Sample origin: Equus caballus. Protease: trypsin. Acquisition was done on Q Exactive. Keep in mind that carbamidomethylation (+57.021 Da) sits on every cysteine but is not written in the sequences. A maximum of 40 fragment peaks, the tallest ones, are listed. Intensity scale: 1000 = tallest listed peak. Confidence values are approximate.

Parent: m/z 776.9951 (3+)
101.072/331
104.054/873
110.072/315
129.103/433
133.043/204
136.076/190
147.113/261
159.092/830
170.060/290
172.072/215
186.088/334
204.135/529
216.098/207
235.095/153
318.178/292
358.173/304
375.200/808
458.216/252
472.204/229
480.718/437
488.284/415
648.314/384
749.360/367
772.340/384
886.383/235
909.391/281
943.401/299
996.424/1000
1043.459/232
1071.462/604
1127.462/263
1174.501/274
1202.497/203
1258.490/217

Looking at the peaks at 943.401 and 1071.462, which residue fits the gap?
The gap amounts to 128.061; the matching residue is glutamine (Q) at residue mass 128.059.

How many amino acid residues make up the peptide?
Length: 20 residues.

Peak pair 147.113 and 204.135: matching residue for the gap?
That is a gap of 57.022, so it matches glycine (G) (residue mass 57.021).

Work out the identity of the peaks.
y9 996.424, M immonium 104.054, W immonium 159.092, y4 375.200, b9 1071.462, y2 204.135, y1-H2O 129.103, y5 488.284, y6 648.314, b6 772.340, y7 749.360, internal QG 186.088, Q immonium 101.072, y4-NH3 358.173, b8 943.401, y3 318.178, y8 909.391, a10 1174.501, y10 1127.462, y1 147.113, b3 458.216, b7 886.383, a9 1043.459, b8++ 472.204, internal NG 172.072, C(cam) immonium 133.043, b10 1202.497

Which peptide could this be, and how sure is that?
WDRQGENGQMMSCTCLGNGK 99%

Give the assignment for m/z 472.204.
At m/z 472.204 the ion is b8++, which denotes the first 8 residues (WDRQGENG), charge 2+.